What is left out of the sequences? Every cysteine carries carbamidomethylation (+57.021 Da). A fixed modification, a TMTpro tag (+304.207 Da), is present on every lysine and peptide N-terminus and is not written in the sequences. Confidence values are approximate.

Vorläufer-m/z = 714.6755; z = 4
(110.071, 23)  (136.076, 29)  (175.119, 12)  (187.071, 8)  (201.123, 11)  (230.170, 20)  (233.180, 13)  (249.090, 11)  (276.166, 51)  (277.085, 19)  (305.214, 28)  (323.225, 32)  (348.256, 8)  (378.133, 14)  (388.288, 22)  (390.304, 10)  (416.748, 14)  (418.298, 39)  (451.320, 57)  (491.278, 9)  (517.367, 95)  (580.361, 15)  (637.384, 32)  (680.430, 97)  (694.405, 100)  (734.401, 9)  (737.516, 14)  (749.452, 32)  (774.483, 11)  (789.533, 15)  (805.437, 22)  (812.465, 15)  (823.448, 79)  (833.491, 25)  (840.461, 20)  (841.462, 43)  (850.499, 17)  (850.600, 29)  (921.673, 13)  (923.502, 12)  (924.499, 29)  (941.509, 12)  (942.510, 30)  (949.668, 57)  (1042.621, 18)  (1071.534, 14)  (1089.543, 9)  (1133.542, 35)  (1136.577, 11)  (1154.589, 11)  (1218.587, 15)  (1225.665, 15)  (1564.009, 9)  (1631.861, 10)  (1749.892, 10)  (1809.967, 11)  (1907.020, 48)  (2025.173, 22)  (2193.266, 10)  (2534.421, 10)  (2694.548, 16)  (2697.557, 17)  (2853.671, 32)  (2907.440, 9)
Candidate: KLVPPFKPQVTSETDTR (90%)
Modified residues: only the fixed ones; Formula: C111[13C]21H218N26[15N]6O36; Theoretical neutral mass: 2854.6738 Da; Error: -0.3 ppm; Share of listed intensity explained: 19%; Bonds covered: 7 of 16; Source protein: RAC-gamma serine/threonine-protein kinase (Akt3, Q63484); Protein positions: 417-433; Taxon: Rattus norvegicus; Observed mass: 2854.673 Da; Order not fixed by the main ion series: P5-K7, P8-D15
Marked peaks: y1 = 175.119; y2 = 276.166; y10 = 1133.542; y13 = 1809.967; y14 = 1907.020; b1 = 737.516; b2 = 850.600; b3 = 949.668; a3 = 921.673; cleaved tag = 305.214
Likely interfering peptide: IVYCTM(+15.99)EVEGGEK, charge 3, m/z 713.70; its peaks: y1 = 451.320; b2 = 517.367; y2 = 580.361; y3 = 637.384; b3 = 680.430; y4 = 694.405; y5 = 823.448; b4 = 840.461; b5 = 941.509

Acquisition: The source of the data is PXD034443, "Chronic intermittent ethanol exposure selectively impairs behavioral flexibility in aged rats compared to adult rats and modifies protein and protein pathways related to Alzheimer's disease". The sample was sourced from Rattus norvegicus. The sample: material: hippocampus; time: aged (70 weeks old at start); tmt mix: ethanol gavage and water gavage rats; fraction: 23. Protease for the digest: trypsin. The mass spectrometer was Q Exactive HF.